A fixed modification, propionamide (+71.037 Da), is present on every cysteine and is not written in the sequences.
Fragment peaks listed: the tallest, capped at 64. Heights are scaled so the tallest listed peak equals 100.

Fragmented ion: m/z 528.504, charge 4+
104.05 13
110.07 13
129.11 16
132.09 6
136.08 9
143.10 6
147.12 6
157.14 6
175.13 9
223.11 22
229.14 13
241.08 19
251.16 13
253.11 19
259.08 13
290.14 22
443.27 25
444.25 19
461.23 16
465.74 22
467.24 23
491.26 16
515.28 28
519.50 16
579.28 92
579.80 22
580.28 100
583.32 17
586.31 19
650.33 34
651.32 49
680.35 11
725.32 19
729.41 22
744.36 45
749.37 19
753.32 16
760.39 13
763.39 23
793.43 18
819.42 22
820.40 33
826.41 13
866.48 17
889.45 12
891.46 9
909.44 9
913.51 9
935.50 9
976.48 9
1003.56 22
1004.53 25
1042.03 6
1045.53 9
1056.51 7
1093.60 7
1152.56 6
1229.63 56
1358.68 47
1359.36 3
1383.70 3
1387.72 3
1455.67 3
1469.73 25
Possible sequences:
  MKNSYEEALDHLETM[Oxidation]KR 0.99
Modified residues: oxidation on M15
Chemical formula: C88H143N25O31S2
Cleavages seen: 8 of 16
Order taken from the database: M1-Y5, E13-R17
Peak annotations: 104.05 (M immonium) | 110.07 (H immonium) | 465.74 (y(7)++) | 579.80 (y(9)++) | 680.35 (y(5)+) | 744.36 (y(12)++) | 753.32 (b(6)+) | 793.43 (y(6)+) | 866.48 (y(7)-CH4SO+) | 1045.53 (y(8)+) | 1229.63 (y(10)+) | 1358.68 (y(11)+) | 1469.73 (y(12)-H2O+)

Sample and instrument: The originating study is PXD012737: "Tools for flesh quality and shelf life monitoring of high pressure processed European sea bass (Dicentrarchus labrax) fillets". Sample origin: Dicentrarchus labrax. Recorded for this sample: run type: pooled QC. Cleaved with trypsin. Acquisition was done on TripleTOF 5600.